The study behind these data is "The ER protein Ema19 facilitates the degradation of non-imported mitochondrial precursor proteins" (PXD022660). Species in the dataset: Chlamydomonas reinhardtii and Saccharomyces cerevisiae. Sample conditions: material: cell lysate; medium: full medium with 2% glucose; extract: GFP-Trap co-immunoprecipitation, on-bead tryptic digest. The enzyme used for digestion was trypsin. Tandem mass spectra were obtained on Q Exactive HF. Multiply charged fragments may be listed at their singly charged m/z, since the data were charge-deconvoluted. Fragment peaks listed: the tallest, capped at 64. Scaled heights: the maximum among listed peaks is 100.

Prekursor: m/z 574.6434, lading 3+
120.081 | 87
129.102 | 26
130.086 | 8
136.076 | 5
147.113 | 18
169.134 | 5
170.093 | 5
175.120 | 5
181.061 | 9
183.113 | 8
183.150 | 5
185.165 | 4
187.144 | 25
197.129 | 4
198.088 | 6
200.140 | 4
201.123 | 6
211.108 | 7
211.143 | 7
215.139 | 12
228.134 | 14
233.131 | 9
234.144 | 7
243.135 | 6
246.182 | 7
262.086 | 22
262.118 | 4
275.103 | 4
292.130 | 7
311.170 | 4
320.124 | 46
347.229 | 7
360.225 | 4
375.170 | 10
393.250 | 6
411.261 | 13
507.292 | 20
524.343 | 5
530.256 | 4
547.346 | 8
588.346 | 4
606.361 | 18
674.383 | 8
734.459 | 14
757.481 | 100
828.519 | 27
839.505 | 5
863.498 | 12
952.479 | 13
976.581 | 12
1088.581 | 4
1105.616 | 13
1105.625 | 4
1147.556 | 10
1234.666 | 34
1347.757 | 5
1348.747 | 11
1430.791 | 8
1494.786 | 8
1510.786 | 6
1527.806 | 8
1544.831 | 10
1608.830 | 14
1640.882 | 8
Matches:
- INM[+15.9949]IEELEKVFNVK: high, 99%
Mods: oxidation on M3
Formula: C77H128N18O24S
Mass error: +0.8 ppm
Backbone bonds with an ion: 13 of 13
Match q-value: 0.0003
From protein: Lysine--tRNA ligase, cytoplasmic (KRS1, P15180)
Organism: Saccharomyces cerevisiae
Precursor neutral mass: 1720.908 Da
Residues whose order the peaks leave open: none
Fragment assignments: immonium F = 120.081, y1-H2O = 129.102, y1-NH3 = 130.086, y1 = 147.113, a2 = 200.140, b2-NH3 = 211.108, b2 = 228.134, y2 = 246.182, b3-CH4SO = 311.170, y3 = 360.225, b3 = 375.170, y4 = 507.292, y5 = 606.361, y11++ = 674.383, y6 = 734.459, y7 = 863.498, y8 = 976.581, y9 = 1105.625, y10 = 1234.666, y11 = 1347.757, y12-CH4SO = 1430.791, y12 = 1494.786, y13-CH4SO = 1544.831, y13 = 1608.830